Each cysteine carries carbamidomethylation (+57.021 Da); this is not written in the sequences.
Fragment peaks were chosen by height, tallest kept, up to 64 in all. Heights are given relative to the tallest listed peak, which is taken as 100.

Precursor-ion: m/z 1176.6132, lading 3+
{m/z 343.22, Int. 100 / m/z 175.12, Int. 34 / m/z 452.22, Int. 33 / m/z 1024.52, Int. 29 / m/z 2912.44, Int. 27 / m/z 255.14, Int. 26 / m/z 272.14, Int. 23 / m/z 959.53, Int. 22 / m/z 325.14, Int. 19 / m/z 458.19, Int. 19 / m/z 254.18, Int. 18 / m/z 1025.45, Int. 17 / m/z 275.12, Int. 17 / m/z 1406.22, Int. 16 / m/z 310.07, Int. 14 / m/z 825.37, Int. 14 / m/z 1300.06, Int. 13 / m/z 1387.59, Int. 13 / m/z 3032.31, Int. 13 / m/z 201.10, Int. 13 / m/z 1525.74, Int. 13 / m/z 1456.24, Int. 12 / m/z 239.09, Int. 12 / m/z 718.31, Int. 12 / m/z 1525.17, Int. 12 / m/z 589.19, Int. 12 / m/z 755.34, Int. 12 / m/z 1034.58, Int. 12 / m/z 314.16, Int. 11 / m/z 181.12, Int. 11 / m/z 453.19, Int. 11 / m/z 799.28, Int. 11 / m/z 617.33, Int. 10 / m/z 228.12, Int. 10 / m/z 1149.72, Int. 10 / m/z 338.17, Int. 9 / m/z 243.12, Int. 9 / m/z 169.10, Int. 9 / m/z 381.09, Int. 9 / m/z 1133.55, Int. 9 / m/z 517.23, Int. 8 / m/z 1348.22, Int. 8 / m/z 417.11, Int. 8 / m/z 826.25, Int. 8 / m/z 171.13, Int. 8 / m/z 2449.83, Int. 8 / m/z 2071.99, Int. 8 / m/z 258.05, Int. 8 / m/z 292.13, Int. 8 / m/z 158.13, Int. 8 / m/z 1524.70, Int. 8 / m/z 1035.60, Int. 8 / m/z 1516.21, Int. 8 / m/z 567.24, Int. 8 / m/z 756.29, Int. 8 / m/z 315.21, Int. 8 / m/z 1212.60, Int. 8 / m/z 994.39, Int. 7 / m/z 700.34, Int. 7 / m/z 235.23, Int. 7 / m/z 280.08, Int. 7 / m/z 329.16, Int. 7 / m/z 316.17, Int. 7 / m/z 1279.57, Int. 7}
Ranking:
#1 AVTAHHTVLVSNIIGVERNEYTVPTAPAEDAPR (confidence 90%)
Chemical formula: C154H247N45O50
Theoretical neutral mass: 3526.8168 Da
Error: +0.3 ppm
Bond coverage: 12 of 32
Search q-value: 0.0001
Taxon: Escherichia coli
Measured neutral mass: 3526.818 Da
Order taken from the database: A1-V2, T3-H5, V8-L9, V10-N12, G15-E20, Y21-V23, P24-A26, P27-E29, D30-P32
Annotation: y1-NH3 at 158.13; b2 at 171.13; y1 at 175.12; b3-H2O or y2-H2O at 254.18; y2-NH3 at 255.14; y2 or b3 at 272.14; b4-H2O or y3-H2O at 325.14; y3 or b4 at 343.22; a5 at 452.22; y4 at 458.19; b6 at 617.33; b7-H2O at 700.34; b7 at 718.31; y7 at 755.34; y7 iso1 at 756.29; y10 at 1024.52; y10 iso1 at 1025.45; y21(2+) at 1149.72; b12-H2O at 1212.60; y24(2+) at 1300.06; y13 at 1387.59; y26(2+) at 1406.22; y27(2+) at 1456.24; y28(2+) at 1525.17; y19 at 2071.99

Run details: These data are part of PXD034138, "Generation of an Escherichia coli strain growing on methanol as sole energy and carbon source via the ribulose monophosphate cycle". The sample was prepared from Escherichia coli. Sample conditions: material: cells. Peptides were generated by digestion with trypsin. The instrument in this experiment was Orbitrap Fusion Lumos. Expect fragment mass errors of up to 0.5 m/z.